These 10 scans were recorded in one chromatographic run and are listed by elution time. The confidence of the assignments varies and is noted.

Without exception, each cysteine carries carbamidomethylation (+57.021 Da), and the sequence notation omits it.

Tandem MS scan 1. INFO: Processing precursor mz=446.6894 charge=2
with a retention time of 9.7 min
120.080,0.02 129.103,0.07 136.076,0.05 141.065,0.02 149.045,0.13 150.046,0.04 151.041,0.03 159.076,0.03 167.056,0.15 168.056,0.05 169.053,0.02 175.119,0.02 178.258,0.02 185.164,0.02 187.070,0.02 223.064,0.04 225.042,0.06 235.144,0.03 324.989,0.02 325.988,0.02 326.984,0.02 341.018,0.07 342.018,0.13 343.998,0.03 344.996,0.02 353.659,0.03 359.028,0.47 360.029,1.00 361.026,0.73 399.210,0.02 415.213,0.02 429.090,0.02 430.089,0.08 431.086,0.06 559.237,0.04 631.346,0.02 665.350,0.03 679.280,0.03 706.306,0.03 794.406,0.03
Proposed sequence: GEFCHSR (confidence 0.50)
Peak assignments: immonium F at 120.080; a2 at 159.076; y1 at 175.119; b2 at 187.070; y5 2+ at 353.659; y3 at 399.210; y4 at 559.237; y5 at 706.306

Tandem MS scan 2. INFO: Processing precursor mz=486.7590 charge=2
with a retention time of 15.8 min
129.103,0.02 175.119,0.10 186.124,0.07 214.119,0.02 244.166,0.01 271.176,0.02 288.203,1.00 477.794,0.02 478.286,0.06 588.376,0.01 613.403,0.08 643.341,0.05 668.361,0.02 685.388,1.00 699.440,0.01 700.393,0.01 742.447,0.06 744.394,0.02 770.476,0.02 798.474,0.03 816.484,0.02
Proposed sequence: [+43.0058]-GKTPEEIR (confidence 0.75) or GK[+43.0058]TPEEIR (confidence 0.05)
The peaks do not settle the modification site.
Peak assignments, assuming the first: y1 at 175.119; b4 2+ at 214.119; y2-NH3 at 271.176; y2 at 288.203; y5 at 643.341; y6 at 744.394

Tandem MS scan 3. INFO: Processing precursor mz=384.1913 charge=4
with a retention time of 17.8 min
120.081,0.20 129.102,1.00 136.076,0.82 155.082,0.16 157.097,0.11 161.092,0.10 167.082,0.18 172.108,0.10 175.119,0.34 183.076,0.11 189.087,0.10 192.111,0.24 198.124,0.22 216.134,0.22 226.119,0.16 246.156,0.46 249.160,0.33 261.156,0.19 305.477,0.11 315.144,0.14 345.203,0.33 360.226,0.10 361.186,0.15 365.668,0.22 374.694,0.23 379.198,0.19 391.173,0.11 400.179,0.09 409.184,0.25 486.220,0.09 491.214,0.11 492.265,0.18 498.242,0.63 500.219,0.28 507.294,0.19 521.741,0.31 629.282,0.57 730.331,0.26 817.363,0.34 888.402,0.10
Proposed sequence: SKYLAT[-18.0106]ASTMDHAR (confidence 0.90)
Residues whose order the peaks leave open: S1-K2
Peak assignments: immonium Y at 136.076; AT[-18.0106] internal at 155.082; ST-CO internal at 161.092; y1 at 175.119; ST internal at 189.087; y3 2+ at 192.111; b2-H2O at 198.124; b2 at 216.134; AT[-18.0106]A internal at 226.119; y2 at 246.156; y5 2+ at 315.144; b3-H2O at 361.186; y6 2+ at 365.668; b3 at 379.198; y7-H2O 2+ at 400.179; y7 2+ at 409.184; y9 2+ at 486.220; y4 at 498.242; y10 2+ at 521.741; y5 at 629.282; y6 at 730.331; y7 at 817.363; y8 at 888.402

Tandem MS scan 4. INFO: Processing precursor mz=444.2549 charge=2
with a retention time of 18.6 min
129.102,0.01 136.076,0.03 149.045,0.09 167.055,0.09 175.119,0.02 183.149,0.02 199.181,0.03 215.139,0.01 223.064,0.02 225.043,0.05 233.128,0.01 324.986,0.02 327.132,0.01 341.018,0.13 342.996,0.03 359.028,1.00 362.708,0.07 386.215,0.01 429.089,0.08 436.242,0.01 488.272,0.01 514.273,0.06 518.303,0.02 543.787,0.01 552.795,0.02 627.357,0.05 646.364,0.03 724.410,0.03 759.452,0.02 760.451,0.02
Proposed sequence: QLQSQKR (confidence 0.85)
Residues whose order the peaks leave open: S4-K6
Peak assignments: y1 at 175.119; y4 at 518.303; y5 at 646.364; y6 at 759.452

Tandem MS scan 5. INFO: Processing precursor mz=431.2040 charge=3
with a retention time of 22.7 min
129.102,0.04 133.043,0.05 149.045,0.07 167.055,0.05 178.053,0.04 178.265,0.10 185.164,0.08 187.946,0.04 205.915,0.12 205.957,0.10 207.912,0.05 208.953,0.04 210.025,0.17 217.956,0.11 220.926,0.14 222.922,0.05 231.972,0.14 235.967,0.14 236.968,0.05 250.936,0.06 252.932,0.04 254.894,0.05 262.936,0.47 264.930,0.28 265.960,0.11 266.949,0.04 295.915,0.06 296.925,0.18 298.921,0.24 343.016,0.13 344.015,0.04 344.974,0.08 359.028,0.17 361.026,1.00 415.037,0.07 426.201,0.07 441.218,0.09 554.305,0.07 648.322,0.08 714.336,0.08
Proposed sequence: unidentified

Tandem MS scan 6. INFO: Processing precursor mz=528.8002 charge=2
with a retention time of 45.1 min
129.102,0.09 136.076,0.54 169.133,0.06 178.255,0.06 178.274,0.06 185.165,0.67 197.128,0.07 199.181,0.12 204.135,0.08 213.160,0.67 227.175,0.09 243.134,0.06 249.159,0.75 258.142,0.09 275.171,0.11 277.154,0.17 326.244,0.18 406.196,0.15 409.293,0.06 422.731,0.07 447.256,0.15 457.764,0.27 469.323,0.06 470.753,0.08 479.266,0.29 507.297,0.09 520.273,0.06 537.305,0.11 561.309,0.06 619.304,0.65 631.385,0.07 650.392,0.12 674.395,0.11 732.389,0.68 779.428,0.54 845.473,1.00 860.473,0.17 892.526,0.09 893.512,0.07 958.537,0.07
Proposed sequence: VPWLK[+43.0058]QSR (confidence 0.35)
Peak assignments: a2 at 169.133; b2 at 197.128; y7-NH3 2+ at 470.753; y7 2+ at 479.266; y4 at 561.309; y5 at 674.395; y6 at 860.473

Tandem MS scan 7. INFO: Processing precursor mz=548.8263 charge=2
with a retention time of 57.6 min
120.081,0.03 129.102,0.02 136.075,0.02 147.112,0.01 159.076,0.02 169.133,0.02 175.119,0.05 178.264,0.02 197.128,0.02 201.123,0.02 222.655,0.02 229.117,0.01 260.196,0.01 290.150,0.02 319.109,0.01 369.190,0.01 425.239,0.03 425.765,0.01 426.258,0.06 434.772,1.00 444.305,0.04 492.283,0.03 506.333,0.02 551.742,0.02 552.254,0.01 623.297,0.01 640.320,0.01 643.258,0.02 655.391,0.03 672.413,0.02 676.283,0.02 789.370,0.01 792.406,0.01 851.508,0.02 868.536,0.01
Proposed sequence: IDPVLDRIR (confidence 0.99)
Residues whose order the peaks leave open: P3-V4, L5-D6, R7-I8
Peak assignments: PV-CO internal at 169.133; y1 at 175.119; PV internal at 197.128; a2 at 201.123; b2 at 229.117; b4 at 425.239; y7-H2O 2+ at 425.765; y7-NH3 2+ at 426.258; y7 2+ at 434.772; y3 at 444.305; y8 2+ at 492.283; y5-NH3 at 655.391; y5 at 672.413; y7-NH3 at 851.508; y7 at 868.536

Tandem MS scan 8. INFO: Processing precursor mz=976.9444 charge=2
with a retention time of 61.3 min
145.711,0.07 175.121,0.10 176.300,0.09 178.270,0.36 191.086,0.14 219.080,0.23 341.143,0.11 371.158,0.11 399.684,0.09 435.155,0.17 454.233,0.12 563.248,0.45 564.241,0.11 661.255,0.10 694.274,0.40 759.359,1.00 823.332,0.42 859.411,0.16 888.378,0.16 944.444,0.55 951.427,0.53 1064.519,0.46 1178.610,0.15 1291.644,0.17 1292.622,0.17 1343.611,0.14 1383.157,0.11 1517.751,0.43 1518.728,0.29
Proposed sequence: M[+15.9949]ATDPENIIKEMPMCR as its M+1 isotope (confidence 0.99)
Residues whose order the peaks leave open: M1-A2, T3-D4, P5-E6, N7-I8, P13-C15
Peak assignments: y1 at 175.121; a2 at 191.086; b2 at 219.080; b4-CH4SO at 371.158; b4 at 435.155; PENI internal at 454.233; y4 at 563.248; b6 at 661.255; y5 at 694.274; y12 2+ at 759.359; y6 at 823.332; b8 at 888.378; prec-CH4SO 2+ at 944.444; y7 at 951.427; y8 at 1064.519; y10 at 1291.644; y12 at 1517.751

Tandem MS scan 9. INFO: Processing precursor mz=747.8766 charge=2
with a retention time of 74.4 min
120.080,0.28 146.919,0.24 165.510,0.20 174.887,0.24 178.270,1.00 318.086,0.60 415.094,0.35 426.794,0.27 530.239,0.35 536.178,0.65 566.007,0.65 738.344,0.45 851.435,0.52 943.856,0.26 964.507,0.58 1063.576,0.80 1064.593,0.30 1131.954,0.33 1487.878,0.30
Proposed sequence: unidentified

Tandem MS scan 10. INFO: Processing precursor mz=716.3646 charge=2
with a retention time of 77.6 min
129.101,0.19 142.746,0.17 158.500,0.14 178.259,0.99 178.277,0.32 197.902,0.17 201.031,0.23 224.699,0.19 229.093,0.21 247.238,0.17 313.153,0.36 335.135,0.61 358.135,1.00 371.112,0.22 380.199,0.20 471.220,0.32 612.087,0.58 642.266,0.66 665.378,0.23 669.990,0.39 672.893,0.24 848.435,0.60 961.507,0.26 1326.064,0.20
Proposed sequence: [+43.0058]-GQELIGLMANSQK (confidence 0.40)
Peak assignments: y1-H2O at 129.101; b2 at 229.093; b3 at 358.135; b4 at 471.220; y8 at 848.435; y9 at 961.507

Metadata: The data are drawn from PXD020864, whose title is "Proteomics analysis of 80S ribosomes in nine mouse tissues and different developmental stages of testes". The sample comes from Mus musculus. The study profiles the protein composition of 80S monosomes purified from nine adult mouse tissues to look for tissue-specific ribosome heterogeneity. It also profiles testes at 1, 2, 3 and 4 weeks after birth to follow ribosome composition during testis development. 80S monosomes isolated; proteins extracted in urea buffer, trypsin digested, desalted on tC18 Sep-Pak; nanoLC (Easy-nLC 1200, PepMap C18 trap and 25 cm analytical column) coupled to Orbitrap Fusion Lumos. The sample: material: brain; time: adult; extract: 80S ribosome (monosome) proteins. Digestion: trypsin. Run on Orbitrap Fusion Lumos, fragmented with HCD.